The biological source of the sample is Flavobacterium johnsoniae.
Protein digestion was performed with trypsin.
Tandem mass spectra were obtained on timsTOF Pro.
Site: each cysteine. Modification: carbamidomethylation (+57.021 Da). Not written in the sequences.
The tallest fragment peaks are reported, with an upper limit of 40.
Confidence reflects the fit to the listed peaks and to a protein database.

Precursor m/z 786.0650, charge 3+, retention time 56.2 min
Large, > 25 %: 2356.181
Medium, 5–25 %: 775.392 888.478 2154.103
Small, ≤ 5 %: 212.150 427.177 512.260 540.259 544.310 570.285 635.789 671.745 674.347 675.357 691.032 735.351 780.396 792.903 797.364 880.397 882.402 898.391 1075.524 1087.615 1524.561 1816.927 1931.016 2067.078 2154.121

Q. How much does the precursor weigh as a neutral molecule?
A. Using (m/z − 1.00728) × 3, the mass is 2355.173 Da.

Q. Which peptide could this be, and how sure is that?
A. AMSHIQETIEEAKLTAQQEAK
Chance of being right: 99%
Other contenders: n/a

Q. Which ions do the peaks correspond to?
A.
2356.181: prec
2154.103: y19
888.478: y8
775.392: y7
2067.078: y18
544.310: y10++
1816.927: y16
1087.615: y10
427.177: b4
797.364: b7
780.396: prec-NH3+++
674.347: y6
880.397: b8-H2O
540.259: b5

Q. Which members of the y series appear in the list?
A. y6, y7, y8, y10, y16, y18 and y19.

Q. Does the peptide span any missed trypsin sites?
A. Missed after K13; count 1.

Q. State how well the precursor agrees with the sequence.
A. Theory gives m/z 786.0653; the error is then -0.4 ppm.

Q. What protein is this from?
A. Ribonuclease Y (rny, A5FNQ7), residues 170 to 190.